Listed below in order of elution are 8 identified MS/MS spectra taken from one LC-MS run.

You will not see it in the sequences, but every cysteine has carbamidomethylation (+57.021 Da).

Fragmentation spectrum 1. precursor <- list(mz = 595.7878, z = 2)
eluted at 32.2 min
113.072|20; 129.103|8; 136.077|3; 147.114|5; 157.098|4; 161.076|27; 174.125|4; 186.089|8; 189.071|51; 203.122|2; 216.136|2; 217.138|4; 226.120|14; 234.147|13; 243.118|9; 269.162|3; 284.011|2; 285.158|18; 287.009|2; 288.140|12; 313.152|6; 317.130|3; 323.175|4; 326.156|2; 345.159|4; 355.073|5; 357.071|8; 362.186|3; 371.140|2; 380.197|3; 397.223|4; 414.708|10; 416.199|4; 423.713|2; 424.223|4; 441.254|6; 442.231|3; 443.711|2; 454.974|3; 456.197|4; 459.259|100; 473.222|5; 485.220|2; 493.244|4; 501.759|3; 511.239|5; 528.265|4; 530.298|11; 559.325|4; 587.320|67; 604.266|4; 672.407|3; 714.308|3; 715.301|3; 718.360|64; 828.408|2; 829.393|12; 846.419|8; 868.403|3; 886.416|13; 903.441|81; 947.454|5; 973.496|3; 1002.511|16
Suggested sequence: GMVGQMGAPQSK, 99%
Theoretical neutral mass: 1189.5584 Da
Protein match: Stromal membrane-associated protein 1 (SMAP1, Q8IYB5)
Stretches of unproven order: G1-M2, P9-Q10
Annotation:
129.103	y1-18
147.114	y1
157.098	internal-VG
161.076	a2
186.089	internal-GQ
189.071	b2
216.136	y2-18
226.120	internal-PQ
234.147	y2
285.158	y6-18^2
288.140	b3
313.152	internal-PQS
317.130	internal-GQM
345.159	b4
414.708	y8-18^2
416.199	internal-MVGQ
423.713	y8^2
441.254	y4-18
442.231	y4-17
443.711	y9-17^2
456.197	b5-17
459.259	y4
473.222	b5
493.244	y10-17^2
501.759	y10^2
530.298	y5
587.320	y6
604.266	b6
714.308	b8-18
715.301	b8-17
718.360	y7
828.408	y8-18
829.393	y8-17
846.419	y8
886.416	y9-17
903.441	y9
1002.511	y10

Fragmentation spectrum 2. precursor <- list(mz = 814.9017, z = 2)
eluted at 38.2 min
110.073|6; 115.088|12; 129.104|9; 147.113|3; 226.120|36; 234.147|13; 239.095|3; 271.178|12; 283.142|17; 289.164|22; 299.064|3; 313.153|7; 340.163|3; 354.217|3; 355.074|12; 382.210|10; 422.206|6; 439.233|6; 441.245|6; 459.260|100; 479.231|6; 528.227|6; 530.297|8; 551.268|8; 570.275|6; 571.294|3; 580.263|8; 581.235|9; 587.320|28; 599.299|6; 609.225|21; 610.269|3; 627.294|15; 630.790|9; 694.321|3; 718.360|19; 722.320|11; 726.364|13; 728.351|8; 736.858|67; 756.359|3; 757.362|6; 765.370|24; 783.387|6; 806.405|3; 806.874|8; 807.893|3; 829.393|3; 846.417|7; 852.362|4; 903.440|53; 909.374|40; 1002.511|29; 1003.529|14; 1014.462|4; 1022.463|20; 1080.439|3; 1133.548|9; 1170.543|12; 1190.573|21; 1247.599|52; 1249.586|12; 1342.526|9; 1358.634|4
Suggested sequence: VGPQGGMVGQMGAPQSK, 99%
Theoretical neutral mass: 1627.7810 Da
Protein match: Stromal membrane-associated protein 1 (SMAP1, Q8IYB5)
Stretches of unproven order: P3-Q4, P14-Q15
Annotation:
129.104	a2
147.113	y1
226.120	internal-PQ
234.147	y2
283.142	internal-GPQ
313.153	internal-PQS
340.163	internal-GPQG
354.217	a4
382.210	b4
422.206	b5-17
439.233	b5
441.245	y4-18
459.260	y4
479.231	b6-17
530.297	y5
570.275	internal-PQGGMV
587.320	y6
599.299	a7
610.269	b7-17
627.294	b7
718.360	y7
726.364	b8
728.351	y15-17^2
736.858	y15^2
756.359	y16-18^2
765.370	y16^2
783.387	b9
829.393	y8-17
846.417	y8
903.440	y9
1002.511	y10
1133.548	y11
1170.543	b13
1190.573	y12
1247.599	y13
1249.586	b14-18
1358.634	y14-17

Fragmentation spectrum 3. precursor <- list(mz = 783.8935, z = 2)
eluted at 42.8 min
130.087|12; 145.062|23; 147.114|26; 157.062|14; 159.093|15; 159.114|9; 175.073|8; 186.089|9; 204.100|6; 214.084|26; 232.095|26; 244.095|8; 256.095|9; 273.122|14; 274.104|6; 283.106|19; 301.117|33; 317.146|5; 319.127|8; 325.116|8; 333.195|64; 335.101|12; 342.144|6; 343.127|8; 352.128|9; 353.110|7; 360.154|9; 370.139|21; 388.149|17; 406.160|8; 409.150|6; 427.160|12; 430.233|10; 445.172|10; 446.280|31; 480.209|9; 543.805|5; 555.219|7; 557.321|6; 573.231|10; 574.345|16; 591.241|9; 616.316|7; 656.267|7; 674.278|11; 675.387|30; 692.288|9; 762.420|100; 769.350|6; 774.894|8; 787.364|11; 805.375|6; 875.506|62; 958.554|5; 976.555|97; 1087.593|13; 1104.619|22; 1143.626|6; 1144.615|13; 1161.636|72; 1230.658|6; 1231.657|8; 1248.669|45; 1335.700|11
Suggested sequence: SGSSSGQTLSTQLWK, 99%
Theoretical neutral mass: 1565.7686 Da
Protein match: Stromal membrane-associated protein 1 (SMAP1, Q8IYB5)
Stretches of unproven order: S1-G2
Annotation:
130.087	y1-17
145.062	b2
147.114	y1
157.062	internal-SS-18
159.093	imm W
175.073	internal-SS
186.089	internal-GQ
204.100	a3
214.084	b3-18
232.095	b3
273.122	internal-SGQ
301.117	b4-18
317.146	internal-STQ
319.127	b4
333.195	y2
360.154	internal-SSGQ
388.149	b5-18
406.160	b5
430.233	internal-QTLS
445.172	b6-18
446.280	y3
543.805	y9-18^2
573.231	b7-18
574.345	y4
591.241	b7
674.278	b8-18
675.387	y5
692.288	b8
762.420	y6
774.894	prec-18^2
787.364	b9-18
805.375	b9
875.506	y7
976.555	y8
1087.593	y9-17
1104.619	y9
1143.626	y10-18
1144.615	y10-17
1161.636	y10
1230.658	y11-18
1231.657	y11-18 isotope
1248.669	y11
1335.700	y12

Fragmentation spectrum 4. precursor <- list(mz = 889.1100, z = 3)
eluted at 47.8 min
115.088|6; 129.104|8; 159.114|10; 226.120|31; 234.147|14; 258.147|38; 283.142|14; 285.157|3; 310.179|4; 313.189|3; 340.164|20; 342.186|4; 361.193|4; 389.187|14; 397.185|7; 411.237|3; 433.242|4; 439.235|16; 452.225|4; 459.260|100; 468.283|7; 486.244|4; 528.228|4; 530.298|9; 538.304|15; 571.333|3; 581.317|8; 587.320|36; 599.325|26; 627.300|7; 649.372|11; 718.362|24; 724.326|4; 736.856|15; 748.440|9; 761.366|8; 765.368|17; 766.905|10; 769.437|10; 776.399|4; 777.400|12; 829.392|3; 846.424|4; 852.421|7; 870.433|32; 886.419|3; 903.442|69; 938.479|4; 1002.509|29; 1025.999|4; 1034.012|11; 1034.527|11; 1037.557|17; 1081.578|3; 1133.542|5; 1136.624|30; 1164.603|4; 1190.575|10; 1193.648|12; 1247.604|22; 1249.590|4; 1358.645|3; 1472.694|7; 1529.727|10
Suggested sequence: TGVMPLPQNVVGPQGGMVGQMGAPQSK, 90%
Theoretical neutral mass: 2664.3186 Da
Protein match: Stromal membrane-associated protein 1 (SMAP1, Q8IYB5)
Stretches of unproven order: T1-V3, P7-N9, P13-Q14, P24-Q25, S26-K27
Annotation:
129.104	y1-18
226.120	internal-PQ
234.147	y2
258.147	b3
283.142	internal-GPQ
285.157	y6-18^2
313.189	internal-NVV
340.164	internal-PQN
342.186	internal-MPL
361.193	a4
389.187	b4
439.235	internal-PQNV
452.225	y9^2
459.260	y4
486.244	b5
530.298	y5
538.304	internal-PQNVV
571.333	a6
581.317	b6-18
587.320	y6
599.325	b6
649.372	internal-PLPQNV
718.362	y7
736.856	y15^2
765.368	y16^2
829.392	y8-17
846.424	y8
886.419	y9-17
903.442	y9
938.479	b9
1002.509	y10
1034.012	y21^2
1037.557	b10
1133.542	y11
1136.624	b11
1190.575	y12
1193.648	b12
1247.604	y13
1358.645	y14-17
1472.694	y15
1529.727	y16

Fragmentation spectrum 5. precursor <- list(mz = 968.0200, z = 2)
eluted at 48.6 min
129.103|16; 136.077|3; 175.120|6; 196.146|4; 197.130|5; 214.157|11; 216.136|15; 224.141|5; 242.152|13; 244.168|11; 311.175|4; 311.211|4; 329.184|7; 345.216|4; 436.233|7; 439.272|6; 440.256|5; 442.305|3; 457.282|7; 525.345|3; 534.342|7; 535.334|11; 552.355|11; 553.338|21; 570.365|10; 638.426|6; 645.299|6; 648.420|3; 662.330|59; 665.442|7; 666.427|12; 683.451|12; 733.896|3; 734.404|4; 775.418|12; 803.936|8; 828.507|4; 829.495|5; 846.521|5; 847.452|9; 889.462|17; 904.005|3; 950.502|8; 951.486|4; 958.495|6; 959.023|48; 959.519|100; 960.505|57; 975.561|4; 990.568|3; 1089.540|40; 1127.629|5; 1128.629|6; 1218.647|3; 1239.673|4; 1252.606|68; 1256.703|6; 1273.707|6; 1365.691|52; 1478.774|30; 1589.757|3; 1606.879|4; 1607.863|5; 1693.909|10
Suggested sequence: TKARLLYEANLPENFR, 90%
Theoretical neutral mass: 1934.0374 Da
Protein match: Stromal membrane-associated protein 1 (SMAP1, Q8IYB5)
Stretches of unproven order: T1-R4, P12-E13, N14-F15
Annotation:
136.077	imm Y
175.120	y1
436.233	y3
439.272	b4-18
440.256	b4-17
457.282	b4
552.355	b5-18
553.338	b5-17
570.365	b5
645.299	y5-17
662.330	y5
665.442	b6-18
666.427	b6-17
683.451	b6
775.418	y6
828.507	b7-18
829.495	b7-17
846.521	b7
889.462	y7
959.023	prec-18^2
959.519	prec-17^2
960.505	y8
975.561	b8
1089.540	y9
1252.606	y10
1256.703	b11-17
1273.707	b11
1365.691	y11
1478.774	y12

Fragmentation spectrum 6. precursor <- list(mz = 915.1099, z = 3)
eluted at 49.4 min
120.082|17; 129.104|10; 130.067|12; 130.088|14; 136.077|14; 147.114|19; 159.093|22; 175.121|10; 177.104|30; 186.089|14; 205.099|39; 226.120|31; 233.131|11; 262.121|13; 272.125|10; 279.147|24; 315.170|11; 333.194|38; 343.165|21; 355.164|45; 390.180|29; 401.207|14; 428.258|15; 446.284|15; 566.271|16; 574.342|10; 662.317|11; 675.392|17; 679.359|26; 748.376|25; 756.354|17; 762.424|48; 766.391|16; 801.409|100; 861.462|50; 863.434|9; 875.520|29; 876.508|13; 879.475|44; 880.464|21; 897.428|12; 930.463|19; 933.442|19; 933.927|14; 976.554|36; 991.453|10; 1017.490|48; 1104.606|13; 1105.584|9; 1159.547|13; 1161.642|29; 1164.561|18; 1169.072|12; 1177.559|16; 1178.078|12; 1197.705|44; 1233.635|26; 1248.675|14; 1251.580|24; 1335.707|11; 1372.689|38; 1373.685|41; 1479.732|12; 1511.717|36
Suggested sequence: GFGQPSSTTAGWSGSSSGQTLSTQLWK, 99%
Theoretical neutral mass: 2742.2885 Da
Protein match: Stromal membrane-associated protein 1 (SMAP1, Q8IYB5)
Stretches of unproven order: G1-F2, P5-G11, W12-S13, G14-S15
Annotation:
120.082	imm F
129.104	y1-18
130.088	y1-17
147.114	y1
159.093	imm W
177.104	a2
205.099	b2
262.121	b3
272.125	internal-PSS
333.194	y2
390.180	b4
446.284	y3
574.342	y4
675.392	y5
762.424	y6
875.520	y7
976.554	y8
991.453	b11
1104.606	y9
1159.547	b12-18
1161.642	y10
1169.072	y23-17^2
1177.559	y23^2
1248.675	y11
1335.707	y12
1479.732	y14

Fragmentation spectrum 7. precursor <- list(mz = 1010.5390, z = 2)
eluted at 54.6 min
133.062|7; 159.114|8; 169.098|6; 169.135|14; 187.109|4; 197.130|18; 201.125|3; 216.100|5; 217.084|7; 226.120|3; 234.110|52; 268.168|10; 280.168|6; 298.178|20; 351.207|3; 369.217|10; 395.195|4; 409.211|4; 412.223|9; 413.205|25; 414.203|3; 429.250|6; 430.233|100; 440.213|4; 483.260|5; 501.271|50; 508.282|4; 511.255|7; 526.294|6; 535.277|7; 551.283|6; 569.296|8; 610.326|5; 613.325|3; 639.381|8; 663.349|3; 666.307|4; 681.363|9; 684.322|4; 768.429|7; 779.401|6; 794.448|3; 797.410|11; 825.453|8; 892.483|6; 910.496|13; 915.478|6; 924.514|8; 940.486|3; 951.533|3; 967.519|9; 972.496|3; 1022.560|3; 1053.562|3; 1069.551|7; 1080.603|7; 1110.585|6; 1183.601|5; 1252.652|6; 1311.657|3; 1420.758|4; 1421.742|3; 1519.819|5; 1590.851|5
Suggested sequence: AAEPTVDLLGLDGPAVAPVTN, 99%
Theoretical neutral mass: 2019.0524 Da
Protein match: Stromal membrane-associated protein 1 (SMAP1, Q8IYB5)
Stretches of unproven order: A1-V6, P14-V16, P18-V19
Annotation:
133.062	y1
169.098	internal-PA
169.135	internal-PV-28
197.130	internal-PV
201.125	internal-TV
216.100	y2-18
217.084	y2-17
226.120	internal-GPA
234.110	y2
268.168	internal-PAV
280.168	internal-PTV-18
298.178	internal-PTV
369.217	internal-APVT
412.223	y4-18
413.205	y4-17
430.233	y4
483.260	y5-18
501.271	y5
526.294	internal-PTVDL
551.283	b6-18
569.296	b6
639.381	internal-PTVDLL
684.322	b7
768.429	y8
779.401	b8-18
797.410	b8
825.453	y9
892.483	b9-18
910.496	b9
940.486	y10
967.519	b10
1053.562	y11
1080.603	b11
1110.585	y12
1252.652	b13
1519.819	b16
1590.851	b17

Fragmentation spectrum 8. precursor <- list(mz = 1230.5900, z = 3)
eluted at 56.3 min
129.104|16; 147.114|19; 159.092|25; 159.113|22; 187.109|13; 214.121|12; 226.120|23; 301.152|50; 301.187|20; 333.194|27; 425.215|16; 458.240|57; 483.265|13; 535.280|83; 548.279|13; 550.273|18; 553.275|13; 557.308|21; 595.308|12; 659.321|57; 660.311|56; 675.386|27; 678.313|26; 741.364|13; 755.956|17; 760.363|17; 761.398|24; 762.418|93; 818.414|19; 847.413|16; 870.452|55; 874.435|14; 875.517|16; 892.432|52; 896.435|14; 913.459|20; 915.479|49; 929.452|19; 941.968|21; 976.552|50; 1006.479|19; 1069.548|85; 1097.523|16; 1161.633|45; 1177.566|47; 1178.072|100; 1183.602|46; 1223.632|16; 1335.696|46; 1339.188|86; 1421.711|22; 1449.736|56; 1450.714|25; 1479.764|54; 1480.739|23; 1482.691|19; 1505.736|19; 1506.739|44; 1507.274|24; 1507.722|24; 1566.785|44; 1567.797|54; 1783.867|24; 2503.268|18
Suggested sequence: MSISSATPTAGFGQPSSTTAGWSGSSSGQTLSTQLWK, 90%
Theoretical neutral mass: 3688.7315 Da
Protein match: Stromal membrane-associated protein 1 (SMAP1, Q8IYB5)
Stretches of unproven order: M1-T7, P8-Q14, P15-W22, G24-S25, G28-Q29, T30-L31, T33-L35
Annotation:
129.104	y1-18
147.114	y1
159.092	imm W
333.194	y2
557.308	y4-17
660.311	b7-18
675.386	y5
678.313	b7
762.418	y6
896.435	y17-18^2
929.452	b10-18
976.552	y8
1161.633	y10
1177.566	y23^2
1178.072	y23^2 isotope
1335.696	y12
1479.764	y14
1506.739	y30^2
1566.785	y15
1567.797	y15 isotope

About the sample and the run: The sample derives from Homo sapiens. Acquired with HCD fragmentation.